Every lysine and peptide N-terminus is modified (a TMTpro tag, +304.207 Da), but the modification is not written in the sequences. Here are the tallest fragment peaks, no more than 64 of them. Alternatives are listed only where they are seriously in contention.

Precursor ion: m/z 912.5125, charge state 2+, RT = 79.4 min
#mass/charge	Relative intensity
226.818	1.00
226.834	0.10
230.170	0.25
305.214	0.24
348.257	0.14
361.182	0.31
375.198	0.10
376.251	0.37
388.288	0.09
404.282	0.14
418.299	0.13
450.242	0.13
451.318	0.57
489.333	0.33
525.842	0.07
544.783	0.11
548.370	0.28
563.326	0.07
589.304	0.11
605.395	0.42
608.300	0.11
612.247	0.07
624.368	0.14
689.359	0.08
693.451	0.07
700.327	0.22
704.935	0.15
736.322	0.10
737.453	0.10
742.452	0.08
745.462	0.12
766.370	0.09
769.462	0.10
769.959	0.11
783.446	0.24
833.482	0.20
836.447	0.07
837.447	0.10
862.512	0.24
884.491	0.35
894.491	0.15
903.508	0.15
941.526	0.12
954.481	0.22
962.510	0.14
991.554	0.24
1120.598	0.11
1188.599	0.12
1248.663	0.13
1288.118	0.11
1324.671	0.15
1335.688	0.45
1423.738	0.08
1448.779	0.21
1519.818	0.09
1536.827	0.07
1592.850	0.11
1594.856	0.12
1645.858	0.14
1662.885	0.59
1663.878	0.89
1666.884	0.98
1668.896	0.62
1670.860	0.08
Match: AISQEESGAFVLLR, 99%
Mods: only the fixed ones
Formula: C75[13C]7H135N19[15N]2O25
Error: -0.5 ppm
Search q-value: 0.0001
Protein: 3,4-dihydroxy-2-butanone 4-phosphate synthase (ribA, Q6MIV8)
Protein positions: 282-295
Organism: Bdellovibrio bacteriovorus
Order taken from the database: S7-F10, L13-R14
Peak labels: 305.21 = intact tag; 348.26 = a1; 376.25 = b1; 489.33 = b2; 548.37 = a3; 833.48 = b5; 862.51 = y8; 903.51 = precursor-H2O^2; 962.51 = b6; 991.55 = y9; 1120.60 = y10; 1248.66 = y11; 1324.67 = b10; 1335.69 = y12; 1423.74 = b11; 1448.78 = y13; 1519.82 = b12-NH3; 1536.83 = b12

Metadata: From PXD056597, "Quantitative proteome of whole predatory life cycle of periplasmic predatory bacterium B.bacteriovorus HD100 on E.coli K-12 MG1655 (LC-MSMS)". Taxonomy: Bdellovibrio bacteriovorus HD100. Sample details: strain: HD100 and K-12 MG1655; material: cell pellet; genotype: wild type; medium: Ca/HEPES buffer. The proteins underwent trypsin digestion. Spectra were acquired on Orbitrap Fusion Lumos.